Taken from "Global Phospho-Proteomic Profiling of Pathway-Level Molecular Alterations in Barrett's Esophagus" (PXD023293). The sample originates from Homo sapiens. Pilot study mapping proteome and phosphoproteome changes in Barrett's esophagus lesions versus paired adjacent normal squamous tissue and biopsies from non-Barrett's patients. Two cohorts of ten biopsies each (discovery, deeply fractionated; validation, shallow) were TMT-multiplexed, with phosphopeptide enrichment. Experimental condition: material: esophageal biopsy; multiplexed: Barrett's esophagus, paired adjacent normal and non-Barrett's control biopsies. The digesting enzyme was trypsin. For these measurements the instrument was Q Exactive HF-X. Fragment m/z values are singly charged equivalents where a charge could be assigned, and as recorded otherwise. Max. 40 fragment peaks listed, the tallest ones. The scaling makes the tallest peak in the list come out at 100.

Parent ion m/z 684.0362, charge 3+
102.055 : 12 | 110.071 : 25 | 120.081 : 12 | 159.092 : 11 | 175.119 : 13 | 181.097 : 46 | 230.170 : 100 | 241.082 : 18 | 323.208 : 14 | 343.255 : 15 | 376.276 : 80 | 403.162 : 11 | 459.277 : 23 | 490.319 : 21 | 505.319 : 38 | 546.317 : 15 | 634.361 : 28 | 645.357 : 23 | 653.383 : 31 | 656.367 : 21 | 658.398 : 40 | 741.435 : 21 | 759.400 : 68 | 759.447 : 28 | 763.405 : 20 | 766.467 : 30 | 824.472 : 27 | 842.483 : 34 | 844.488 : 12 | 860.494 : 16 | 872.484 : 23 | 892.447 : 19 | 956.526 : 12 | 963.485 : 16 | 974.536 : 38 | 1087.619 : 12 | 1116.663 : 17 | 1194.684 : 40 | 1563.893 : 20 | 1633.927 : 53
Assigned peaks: y1 at 376.276, y2 at 505.319, y3 at 634.361, y4 at 763.405, y5 at 892.447, y6 at 963.485, b1 at 343.255, b4 at 658.398, b5 at 759.447, b6 at 860.494, b7 at 974.536, b8 at 1087.619, b5-H2O at 741.435, b6-H2O at 842.483, b7-H2O at 956.526, imm. E at 102.055, cleaved tag at 230.170
Leading candidate: (+229.16)-ISDLTTNLAEEEEK(+229.16)
ID confidence: secure
Other candidates: none
Modifications: a TMT 6/10/11-plex tag on the N-terminus and a TMT 6/10/11-plex tag on K14
Formula: C82[13C]8H150N18[15N]2O33
Calculated mass: 2049.0883 Da
Precursor error: -0.8 ppm
Share of listed intensity explained: 48%
Protein: Myosin-11 (MYH11, P35749)
Observed mass: 2049.087 Da
Residues the ladder does not order: S2-L4